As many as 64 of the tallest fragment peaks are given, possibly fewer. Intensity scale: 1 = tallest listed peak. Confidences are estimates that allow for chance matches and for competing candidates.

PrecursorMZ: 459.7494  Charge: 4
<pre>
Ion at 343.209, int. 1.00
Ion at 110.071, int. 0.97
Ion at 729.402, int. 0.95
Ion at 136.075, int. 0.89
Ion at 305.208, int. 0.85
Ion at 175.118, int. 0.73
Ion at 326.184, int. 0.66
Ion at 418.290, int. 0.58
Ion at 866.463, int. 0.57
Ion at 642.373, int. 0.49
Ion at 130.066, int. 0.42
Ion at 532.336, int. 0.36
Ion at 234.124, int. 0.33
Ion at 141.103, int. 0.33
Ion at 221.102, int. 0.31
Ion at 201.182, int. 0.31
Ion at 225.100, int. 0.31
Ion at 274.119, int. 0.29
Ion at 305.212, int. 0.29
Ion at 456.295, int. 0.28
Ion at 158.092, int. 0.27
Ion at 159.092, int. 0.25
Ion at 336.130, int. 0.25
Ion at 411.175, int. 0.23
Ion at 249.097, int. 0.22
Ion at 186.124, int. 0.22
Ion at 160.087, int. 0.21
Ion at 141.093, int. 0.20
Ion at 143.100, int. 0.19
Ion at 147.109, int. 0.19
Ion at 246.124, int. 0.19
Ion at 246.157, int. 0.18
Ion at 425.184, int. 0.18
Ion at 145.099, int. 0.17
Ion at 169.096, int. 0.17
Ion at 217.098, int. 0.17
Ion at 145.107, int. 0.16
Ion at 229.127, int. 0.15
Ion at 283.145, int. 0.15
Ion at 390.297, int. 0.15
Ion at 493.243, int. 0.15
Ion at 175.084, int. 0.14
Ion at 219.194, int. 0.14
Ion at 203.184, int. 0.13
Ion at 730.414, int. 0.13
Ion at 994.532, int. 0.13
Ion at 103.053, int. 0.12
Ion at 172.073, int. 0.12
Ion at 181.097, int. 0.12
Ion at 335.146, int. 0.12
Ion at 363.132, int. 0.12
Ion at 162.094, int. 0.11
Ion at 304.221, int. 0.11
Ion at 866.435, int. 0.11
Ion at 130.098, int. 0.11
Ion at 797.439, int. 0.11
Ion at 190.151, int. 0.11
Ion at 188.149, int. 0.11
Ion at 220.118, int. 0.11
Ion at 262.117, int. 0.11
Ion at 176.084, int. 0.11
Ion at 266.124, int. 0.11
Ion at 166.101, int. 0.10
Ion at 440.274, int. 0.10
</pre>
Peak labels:
mz,ion
175.118,y1 +R
246.157,y2 +A
343.209,y3 +P
456.295,y4 +L
642.373,y5 +W
729.402,y6 +S
866.463,y7 +H
994.532,y8 +Q
418.290,b1 +(itraq8)-L
532.336,b2 +N
158.092,y1-NH3
229.127,y2-NH3
326.184,y3-NH3
390.297,a1
141.103,internal-PA-CO
169.096,internal-PA
225.100,internal-HS
234.124,internal-NF-CO
246.124,internal-SW-CO
262.117,internal-NF
266.124,internal-QH
274.119,internal-SW
411.175,internal-HSW
425.184,internal-NFY
110.071,imm(H)
136.075,imm(Y)
159.092,imm(W)
305.212,cleaved tag
Leading candidate: (itraq8)-LNFYQHSWLPAR
Posterior probability: 99%
Modified residues: an iTRAQ 8-plex tag on the N-terminus
Molecular formula: C80[13C]7H126N23[15N]O20
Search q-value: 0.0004
Protein match: MYG1 exonuclease (Myg1, Q9JK81)
Position in protein: 231-242
Species: Mus musculus

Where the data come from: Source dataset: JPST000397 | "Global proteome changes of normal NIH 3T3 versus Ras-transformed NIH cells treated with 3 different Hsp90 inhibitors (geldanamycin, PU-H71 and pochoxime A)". The sample analysed here came from Mus musculus. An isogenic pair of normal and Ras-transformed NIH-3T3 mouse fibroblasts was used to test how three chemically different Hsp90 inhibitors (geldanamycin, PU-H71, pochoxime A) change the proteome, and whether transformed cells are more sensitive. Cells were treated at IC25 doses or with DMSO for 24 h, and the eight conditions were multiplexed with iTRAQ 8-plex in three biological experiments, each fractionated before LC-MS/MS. Sample details: material: cultured fibroblast cells; time: 24 h treatment; medium: DMEM with 10% fetal bovine serum; mixed in run: normal NIH-3T3 and Ras-transformed NIH-3T3 cells treated with vehicle (DMSO), geldanamycin, PU-H71 or pochoxime A. Digestion protease: trypsin. Acquired on TripleTOF 5600.